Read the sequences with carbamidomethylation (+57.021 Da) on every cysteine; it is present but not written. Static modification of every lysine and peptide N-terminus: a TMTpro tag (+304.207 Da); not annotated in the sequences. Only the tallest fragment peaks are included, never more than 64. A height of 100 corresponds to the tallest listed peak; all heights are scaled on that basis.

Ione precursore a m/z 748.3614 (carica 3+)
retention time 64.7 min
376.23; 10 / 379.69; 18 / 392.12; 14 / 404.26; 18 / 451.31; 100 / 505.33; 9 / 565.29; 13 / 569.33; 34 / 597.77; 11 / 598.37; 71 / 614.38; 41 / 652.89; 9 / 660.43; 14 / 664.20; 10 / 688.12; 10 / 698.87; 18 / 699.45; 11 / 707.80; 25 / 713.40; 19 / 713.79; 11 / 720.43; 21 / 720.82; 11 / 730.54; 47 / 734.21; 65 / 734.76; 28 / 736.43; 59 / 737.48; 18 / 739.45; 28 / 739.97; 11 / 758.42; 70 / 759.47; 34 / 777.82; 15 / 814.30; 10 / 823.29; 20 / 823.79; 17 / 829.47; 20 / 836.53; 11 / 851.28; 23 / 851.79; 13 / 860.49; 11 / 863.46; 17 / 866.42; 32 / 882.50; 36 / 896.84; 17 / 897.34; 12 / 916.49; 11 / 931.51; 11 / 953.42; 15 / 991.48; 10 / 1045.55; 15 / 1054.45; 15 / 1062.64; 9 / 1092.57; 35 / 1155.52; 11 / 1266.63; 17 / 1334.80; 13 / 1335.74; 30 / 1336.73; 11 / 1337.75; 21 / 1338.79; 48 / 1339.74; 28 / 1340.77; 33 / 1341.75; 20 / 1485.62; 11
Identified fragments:
m/z 451.31: y1 +K
m/z 598.37: y2 +F
m/z 758.42: y3 +C
m/z 379.69: y3 2+
m/z 829.47: y4 +A
m/z 916.49: y5 +S
m/z 392.12: b1 +S
m/z 866.42: b5
m/z 953.42: b6 +S
m/z 1054.45: b7 +T
m/z 1155.52: b8 +T
m/z 664.20: b10 2+ +GD
m/z 707.80: b11 2+ +S
m/z 1485.62: b12 +A
m/z 823.29: b13 2+ +C
m/z 896.84: b14 2+ +F
m/z 720.43: b3-H2O
m/z 569.33: b8-H2O 2+
m/z 597.77: b9-H2O 2+
m/z 698.87: b11-H2O 2+
m/z 759.47: y3 13C
ID: SCWGASTTGDSACFK (firm, 99%)
Elemental formula: C83[13C]14H149N21[15N]4O31S2
Calculated mass: 2242.0644 Da
Precursor error: -0.9 ppm
Backbone bonds with an ion: 10 of 14
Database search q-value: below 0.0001
Residues the ladder does not order: C2-A5, G9-D10

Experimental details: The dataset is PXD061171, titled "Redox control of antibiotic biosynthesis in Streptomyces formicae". The sample derives from Streptomyces formicae. Recorded for this sample: material: whole-cell biomass; medium: SFM agar; time: 5 days growth. The digesting enzyme was trypsin. How were the spectra acquired? On Orbitrap Eclipse, using CID. Expect fragment mass errors of up to 0.5 m/z.